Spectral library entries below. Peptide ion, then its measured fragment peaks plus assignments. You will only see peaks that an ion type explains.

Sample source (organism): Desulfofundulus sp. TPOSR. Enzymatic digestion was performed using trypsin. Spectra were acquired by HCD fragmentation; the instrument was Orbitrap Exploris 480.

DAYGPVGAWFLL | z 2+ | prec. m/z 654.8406
1064.489(171) (b(10)), 1046.465(134) (b(10)-H2O), 917.411(325) (b(9)), 899.410(85) (b(9)-H2O), 889.430(93) (a(9)),
731.344(460) (b(8)), 713.332(76) (b(8)-H2O), 703.345(93) (a(8)), 660.290(102) (b(7)), 658.337(136) (PVGAWF internal),
603.277(145) (b(6)), 511.267(131) (PVGAW internal), 462.215(182) (GAWF internal), 407.159(137) (b(4)), 350.135(119) (b(3)),
334.156(106) (WF internal), 325.189(111) (PVGA internal), 315.148(213) (GAW internal), 306.161(103) (WF-CO internal), 261.162(197) (FL internal),
254.152(100) (GPV internal), 245.187(547) (y(2)), 233.166(225) (FL-CO internal), 187.073(211) (b(2)), 159.093(294) (imm(W)),
159.077(177) (a(2)), 136.076(970) (imm(Y)), 132.102(383) (y(1)), 120.081(999) (imm(F))
ID confidence: 99%

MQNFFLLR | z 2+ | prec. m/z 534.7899
937.533(185) (y(7)), 920.506(246) (y(7)-NH3), 809.470(999) (y(6)), 792.439(96) (y(6)-NH3), 695.428(218) (y(5)),
548.358(230) (y(4)), 401.287(96) (y(3)), 374.151(65) (b(3)), 288.205(72) (y(2)), 260.107(227) (b(2)),
243.110(50) (QN internal), 243.081(75) (b(2)-NH3), 175.119(194) (y(1)), 120.081(289) (imm(F)), 104.053(594) (imm(M))
ID confidence: 99%